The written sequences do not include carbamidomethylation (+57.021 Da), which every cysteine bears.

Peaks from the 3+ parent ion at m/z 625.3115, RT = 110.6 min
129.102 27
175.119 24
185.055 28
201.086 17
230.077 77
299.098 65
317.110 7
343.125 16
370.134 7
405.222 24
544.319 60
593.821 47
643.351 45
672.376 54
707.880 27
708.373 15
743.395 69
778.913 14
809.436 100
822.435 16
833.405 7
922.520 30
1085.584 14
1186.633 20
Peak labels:
- y1, 175.119
- y5, 544.319
- y6, 672.376
- y7, 809.436
- y7 2+, 405.222
- y8, 922.520
- y9, 1085.584
- y10, 1186.633
- y10 2+, 593.821
- y11 2+, 643.351
- y12 2+, 707.880
- y13 2+, 743.395
- y14 2+, 778.913
- y15 2+, 822.435
- b2, 230.077
- b3, 317.110
- b3-H2O, 299.098
- b4-H2O, 370.134
- AE internal, 201.086
Match: DNSAAEVTYLHQGIAQR picked at isotope +1
Estimated confidence: 0.90
Theoretical neutral mass: 1871.9126 Da
Intensity explained: 89%
Backbone bonds with an ion: 12 of 16
Precursor neutral mass: 1872.913 Da (M+1 peak)

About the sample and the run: Source species: Pseudomonas putida KT2440. Conditions of this sample: strain: PaW85 (KT2440 isogenic); material: whole cells; genotype: truA deletion; medium: M9 glucose + casamino acids; time: mid-log phase. The digesting enzyme was trypsin. Analysis was carried out on LTQ Orbitrap XL.